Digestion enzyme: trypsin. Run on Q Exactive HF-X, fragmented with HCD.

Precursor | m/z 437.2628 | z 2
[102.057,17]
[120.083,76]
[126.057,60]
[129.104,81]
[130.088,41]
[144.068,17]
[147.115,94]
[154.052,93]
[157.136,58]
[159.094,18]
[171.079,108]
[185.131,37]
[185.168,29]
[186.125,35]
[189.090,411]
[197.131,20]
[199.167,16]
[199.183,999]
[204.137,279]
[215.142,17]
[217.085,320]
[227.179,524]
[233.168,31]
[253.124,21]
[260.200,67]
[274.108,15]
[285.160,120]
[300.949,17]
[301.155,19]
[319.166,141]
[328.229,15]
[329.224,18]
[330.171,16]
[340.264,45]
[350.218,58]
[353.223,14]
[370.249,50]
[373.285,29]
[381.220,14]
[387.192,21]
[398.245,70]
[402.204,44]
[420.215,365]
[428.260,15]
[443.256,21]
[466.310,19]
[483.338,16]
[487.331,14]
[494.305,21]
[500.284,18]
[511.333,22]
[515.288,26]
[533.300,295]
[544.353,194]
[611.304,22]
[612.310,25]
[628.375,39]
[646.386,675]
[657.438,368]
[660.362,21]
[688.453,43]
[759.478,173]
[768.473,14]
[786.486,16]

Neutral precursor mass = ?
The neutral mass is 872.511 Da, from (m/z − 1.00728) × 2.

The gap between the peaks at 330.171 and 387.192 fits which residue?
Spacing 57.021 -> glycine (G), residue mass 57.021.

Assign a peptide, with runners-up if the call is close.
SELGNLLK [confident]

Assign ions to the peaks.
102.057 immonium E, 129.104 y1-H2O+, 130.088 y1-NH3+, 147.115 y1+, 189.090 a2+, 217.085 b2+, 260.200 y2+, 285.160 internal LGN, 329.224 y6++, 330.171 b3+, 373.285 y3+, 387.192 b4+, 398.245 internal LGNL, 428.260 parent-H2O++, 487.331 y4+, 544.353 y5+, 657.438 y6+, 768.473 y7-H2O+, 786.486 y7+